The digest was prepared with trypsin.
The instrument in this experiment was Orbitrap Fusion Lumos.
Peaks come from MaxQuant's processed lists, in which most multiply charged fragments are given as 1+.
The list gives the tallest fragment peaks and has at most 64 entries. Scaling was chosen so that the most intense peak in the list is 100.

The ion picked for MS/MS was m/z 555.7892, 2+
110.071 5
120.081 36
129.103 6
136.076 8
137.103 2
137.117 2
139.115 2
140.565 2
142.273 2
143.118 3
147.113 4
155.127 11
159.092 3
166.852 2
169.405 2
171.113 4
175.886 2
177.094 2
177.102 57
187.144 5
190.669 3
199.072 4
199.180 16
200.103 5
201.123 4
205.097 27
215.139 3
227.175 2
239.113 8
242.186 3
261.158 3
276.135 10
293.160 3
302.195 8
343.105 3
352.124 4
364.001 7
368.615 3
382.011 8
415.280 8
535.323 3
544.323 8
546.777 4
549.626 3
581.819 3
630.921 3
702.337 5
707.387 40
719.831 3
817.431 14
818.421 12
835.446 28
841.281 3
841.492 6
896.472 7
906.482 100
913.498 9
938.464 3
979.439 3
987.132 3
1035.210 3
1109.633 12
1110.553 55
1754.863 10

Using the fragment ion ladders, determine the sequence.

The precursor at m/z 555.7892, charge 2+, has a neutral mass of 1109.564 Da.

Take water plus a proton (19.018) as the start and read the y series from the C-terminus:
y1 155.127: +136.109 = K(+8.01)
y2 302.195: +147.068 = F
y3 415.280: +113.085 = L/I
y4 544.323: +129.043 = E
y5 707.387: +163.064 = Y
y6 835.446: +128.059 = Q
y7 906.482: +71.036 = A
Difference between MH+ and the last y ion: 204.09 = a mass that would fit F + G

The b series is read from the N-terminus and starts from a proton (1.007):
b2 205.097: +204.090 = a mass that would fit F + G
b3 276.135: +71.038 = A

These singly charged ions give only part of the sequence: [gap 204.090]AQYELFK[Label:13C(6)15N(2)]. L is written for L/I.

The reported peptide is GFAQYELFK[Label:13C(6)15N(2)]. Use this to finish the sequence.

204.090 = GF (calculated 204.090)
Its calculated mass is 1109.564 Da, and the precursor gives 1109.564.

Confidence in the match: confident
Fragment annotation: 120.081 [imm(F)], 136.076 [imm(Y)], 137.117 [y1-H2O], 155.127 [y1], 177.102 [a2], 200.103 [internal AQ], 205.097 [b2], 261.158 [internal LF], 276.135 [b3], 302.195 [y2], 415.280 [y3], 544.323 [y4], 707.387 [y5], 817.431 [y6-H2O], 818.421 [y6-NH3], 835.446 [y6], 906.482 [y7]